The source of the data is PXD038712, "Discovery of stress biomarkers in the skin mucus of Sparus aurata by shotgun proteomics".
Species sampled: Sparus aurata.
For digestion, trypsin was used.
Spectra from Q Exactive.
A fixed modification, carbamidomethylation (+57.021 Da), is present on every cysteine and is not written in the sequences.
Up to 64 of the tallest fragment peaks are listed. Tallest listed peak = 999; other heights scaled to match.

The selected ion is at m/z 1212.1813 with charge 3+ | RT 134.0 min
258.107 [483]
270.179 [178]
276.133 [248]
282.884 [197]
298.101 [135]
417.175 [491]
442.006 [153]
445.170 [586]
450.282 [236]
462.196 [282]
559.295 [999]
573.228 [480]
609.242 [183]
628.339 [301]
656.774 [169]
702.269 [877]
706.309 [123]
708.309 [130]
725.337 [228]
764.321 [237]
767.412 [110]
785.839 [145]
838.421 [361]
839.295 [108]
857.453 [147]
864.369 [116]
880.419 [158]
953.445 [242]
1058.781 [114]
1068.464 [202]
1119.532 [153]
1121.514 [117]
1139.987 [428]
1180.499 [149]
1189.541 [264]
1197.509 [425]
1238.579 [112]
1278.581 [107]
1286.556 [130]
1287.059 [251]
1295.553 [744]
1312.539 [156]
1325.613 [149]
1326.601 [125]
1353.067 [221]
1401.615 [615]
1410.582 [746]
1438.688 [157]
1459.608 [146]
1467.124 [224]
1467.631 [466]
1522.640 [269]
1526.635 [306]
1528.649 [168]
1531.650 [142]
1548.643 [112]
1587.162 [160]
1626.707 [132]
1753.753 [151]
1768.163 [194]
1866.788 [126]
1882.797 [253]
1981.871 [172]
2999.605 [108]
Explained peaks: {"258.107": "int QE", "276.133": "int FQ", "298.101": "b3", "417.175": "a4", "445.170": "b4", "450.282": "y3", "462.196": "int ADFQ", "573.228": "b5", "609.242": "int PVDCH", "656.774": "y10²⁺", "702.269": "b6", "706.309": "y11²⁺", "708.309": "y5-NH3", "725.337": "y5", "838.421": "y6", "953.445": "y7", "1068.464": "y8", "1139.987": "y18²⁺", "1180.499": "y9-NH3", "1197.509": "y9", "1286.556": "y21-H2O²⁺", "1287.059": "y21-H2O²⁺ iso1", "1295.553": "y21²⁺", "1312.539": "y10", "1353.067": "y22²⁺", "1410.582": "y23²⁺", "1467.124": "y24²⁺", "1467.631": "y24²⁺ iso1", "1522.640": "y25-H2O²⁺", "1526.635": "y12", "1531.650": "y25²⁺", "1587.162": "y26-NH3²⁺", "1753.753": "y14", "1882.797": "y15", "1981.871": "y16"}
Possible identities:
1. [Gln->pyro-Glu]-QADFQEIDDPVDCHVEQVDVDEDDICDRFK	99%
Mods: cyclisation to pyroglutamate on the N-terminus | Chemical formula: C152H224N40O60S2 | Matched intensity: 65% | Backbone bonds with an ion: 20 of 29 | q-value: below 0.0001 | Protein match: Calpain-2 catalytic subunit (LOC115597147, A0A671YMV5) | Location: 506-535 | Precursor neutral mass: 3633.522 Da | Residues whose order the peaks leave open: Q1-D3, P10-D12, C13-H14, Q17-V18, C26-D27, R28-K30